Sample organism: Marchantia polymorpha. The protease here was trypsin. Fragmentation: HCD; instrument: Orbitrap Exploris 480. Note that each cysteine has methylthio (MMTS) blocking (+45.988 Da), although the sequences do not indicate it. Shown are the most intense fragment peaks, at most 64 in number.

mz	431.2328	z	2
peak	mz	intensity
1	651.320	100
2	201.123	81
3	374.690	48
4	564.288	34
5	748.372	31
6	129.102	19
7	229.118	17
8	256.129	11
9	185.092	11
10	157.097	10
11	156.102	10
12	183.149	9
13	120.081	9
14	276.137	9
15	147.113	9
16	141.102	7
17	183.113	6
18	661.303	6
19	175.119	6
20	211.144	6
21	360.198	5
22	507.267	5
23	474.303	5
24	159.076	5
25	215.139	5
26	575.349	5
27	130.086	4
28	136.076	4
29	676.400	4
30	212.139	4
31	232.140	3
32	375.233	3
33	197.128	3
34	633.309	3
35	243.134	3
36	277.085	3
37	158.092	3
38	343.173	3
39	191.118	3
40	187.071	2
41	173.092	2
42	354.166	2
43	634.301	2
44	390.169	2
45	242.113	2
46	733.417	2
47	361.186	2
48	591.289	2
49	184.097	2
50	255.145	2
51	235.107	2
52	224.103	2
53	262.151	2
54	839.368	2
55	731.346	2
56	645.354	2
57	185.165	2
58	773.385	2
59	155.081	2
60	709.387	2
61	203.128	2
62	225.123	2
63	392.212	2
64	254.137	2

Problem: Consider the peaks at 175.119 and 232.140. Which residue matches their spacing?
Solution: The gap amounts to 57.021; the matching residue is glycine (G) at residue mass 57.021.

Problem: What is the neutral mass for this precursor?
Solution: Evaluating 2 × (m/z − 1.00728) gives 860.451 Da.

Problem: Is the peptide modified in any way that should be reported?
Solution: No modifications to list.

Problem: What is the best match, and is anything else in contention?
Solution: LPSGFQGR
Chance of being right: 99%

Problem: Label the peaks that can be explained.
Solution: 120.08 -> immonium F | 157.10 -> internal PS-CO | 158.09 -> y(1)-NH3 | 175.12 -> y(1) | 183.15 -> a(2) | 185.09 -> internal PS | 211.14 -> b(2) | 224.10 -> internal PSG-H2O | 232.14 -> y(2) | 242.11 -> internal PSG | 254.14 -> y(4)²⁺ | 343.17 -> y(3)-NH3 | 360.20 -> y(3) | 374.69 -> y(7)²⁺ | 507.27 -> y(4) | 564.29 -> y(5) | 633.31 -> y(6)-H2O | 651.32 -> y(6) | 731.35 -> y(7)-NH3 | 748.37 -> y(7)

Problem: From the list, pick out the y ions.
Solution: y1, y2, y3, y4, y5, y6 and y7.

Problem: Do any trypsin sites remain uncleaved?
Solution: No missed cleavages.

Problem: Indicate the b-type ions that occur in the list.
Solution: b2.

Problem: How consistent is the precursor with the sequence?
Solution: Calculation gives m/z 431.2325, hence an error of +0.7 ppm.